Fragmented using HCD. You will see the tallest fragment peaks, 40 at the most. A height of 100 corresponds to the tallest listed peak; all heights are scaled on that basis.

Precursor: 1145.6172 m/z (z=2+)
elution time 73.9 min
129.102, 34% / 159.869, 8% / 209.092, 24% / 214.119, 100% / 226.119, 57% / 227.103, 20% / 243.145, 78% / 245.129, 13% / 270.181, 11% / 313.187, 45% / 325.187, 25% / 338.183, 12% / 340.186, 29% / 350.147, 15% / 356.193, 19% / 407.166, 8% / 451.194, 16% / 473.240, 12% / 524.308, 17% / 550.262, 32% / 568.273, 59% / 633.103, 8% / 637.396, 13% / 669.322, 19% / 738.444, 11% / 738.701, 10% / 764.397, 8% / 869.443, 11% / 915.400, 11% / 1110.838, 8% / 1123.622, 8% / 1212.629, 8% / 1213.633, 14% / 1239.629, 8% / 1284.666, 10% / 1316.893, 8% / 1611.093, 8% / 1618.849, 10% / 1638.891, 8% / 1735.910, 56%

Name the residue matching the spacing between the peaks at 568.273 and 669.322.
Taking the difference yields 101.049, in agreement with threonine (T), residue mass 101.048.

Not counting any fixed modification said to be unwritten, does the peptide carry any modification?
Yes, namely carbamylation on the N-terminus.

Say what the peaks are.
y3 +HTV 356.193; y5 +PD 568.273; y6 +T 669.322; y8 +SL 869.443; y10(2+) +TE 550.262; y16 1735.910; b2 +[+43.0058]-GL 214.119; b3 +V 313.187; y3-18 338.183; b7-17 764.397; internal PE-18 209.092; internal PE 227.103; internal NK 243.145; internal PEL 340.186; internal PDH 350.147; internal TPDH 451.194; internal PELLA 524.308; internal PELLAL 637.396

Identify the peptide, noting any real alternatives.
[+43.0058]-GLVNKPELLALTESLTPDHTV (confidence 99%)